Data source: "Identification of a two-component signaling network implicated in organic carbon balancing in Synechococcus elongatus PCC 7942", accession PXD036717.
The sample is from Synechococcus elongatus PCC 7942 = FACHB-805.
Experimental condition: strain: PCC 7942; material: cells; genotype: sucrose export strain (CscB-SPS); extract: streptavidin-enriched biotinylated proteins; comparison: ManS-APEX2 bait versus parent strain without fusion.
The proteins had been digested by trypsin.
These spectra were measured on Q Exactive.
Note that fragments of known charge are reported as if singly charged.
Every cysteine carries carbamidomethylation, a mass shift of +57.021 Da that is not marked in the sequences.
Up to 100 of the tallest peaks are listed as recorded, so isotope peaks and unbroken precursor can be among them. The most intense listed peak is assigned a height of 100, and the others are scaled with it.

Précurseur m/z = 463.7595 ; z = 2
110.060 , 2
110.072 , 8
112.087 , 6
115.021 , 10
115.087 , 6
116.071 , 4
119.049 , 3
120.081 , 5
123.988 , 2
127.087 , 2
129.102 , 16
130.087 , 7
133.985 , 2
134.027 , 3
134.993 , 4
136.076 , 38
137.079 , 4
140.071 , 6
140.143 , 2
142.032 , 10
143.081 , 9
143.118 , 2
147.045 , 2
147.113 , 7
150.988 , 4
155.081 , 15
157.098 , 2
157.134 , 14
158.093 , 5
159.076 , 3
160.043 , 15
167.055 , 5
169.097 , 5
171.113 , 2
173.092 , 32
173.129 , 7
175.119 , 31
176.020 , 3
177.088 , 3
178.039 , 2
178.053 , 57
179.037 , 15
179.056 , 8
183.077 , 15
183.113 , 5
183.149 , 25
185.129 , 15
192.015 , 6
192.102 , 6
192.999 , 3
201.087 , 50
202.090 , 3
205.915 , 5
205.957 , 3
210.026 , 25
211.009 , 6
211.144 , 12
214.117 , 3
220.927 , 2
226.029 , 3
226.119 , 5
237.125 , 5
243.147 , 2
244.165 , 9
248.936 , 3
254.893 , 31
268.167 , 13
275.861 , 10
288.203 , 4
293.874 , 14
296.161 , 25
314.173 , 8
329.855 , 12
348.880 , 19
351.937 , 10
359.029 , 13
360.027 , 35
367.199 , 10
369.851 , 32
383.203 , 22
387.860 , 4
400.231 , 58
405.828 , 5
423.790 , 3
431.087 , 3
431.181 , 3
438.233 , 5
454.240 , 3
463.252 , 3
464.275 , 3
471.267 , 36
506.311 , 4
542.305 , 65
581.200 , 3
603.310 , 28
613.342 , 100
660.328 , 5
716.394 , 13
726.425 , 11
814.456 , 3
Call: EAIAAAPGAR (prob. 90%)
Theoretical neutral mass: 925.4981 Da; Matched intensity: 41%; Bond coverage: 6 of 9; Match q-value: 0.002; Protein: Aspartate-semialdehyde dehydrogenase (asd, Q31M41); Residues: 271-280; Protein's organism: Synechococcus elongatus; Neutral mass: 925.504 Da
Peak assignments:
m/z 175.119: y1 +R
m/z 400.231: y4 +PGA
m/z 471.267: y5 +A
m/z 542.305: y6 +A
m/z 613.342: y7 +A
m/z 726.425: y8 +I
m/z 201.087: b2 +EA
m/z 314.173: b3 +I
m/z 158.093: y1-NH3
m/z 383.203: y4-NH3
m/z 454.240: y5-NH3
m/z 183.077: b2-H2O
m/z 296.161: b3-H2O
m/z 367.199: b4-H2O
m/z 438.233: b5-H2O
m/z 173.092: a2
m/z 214.117: internal AAA
m/z 226.119: internal APG
m/z 112.087: immonium R-NH3
m/z 202.090: b2 iso1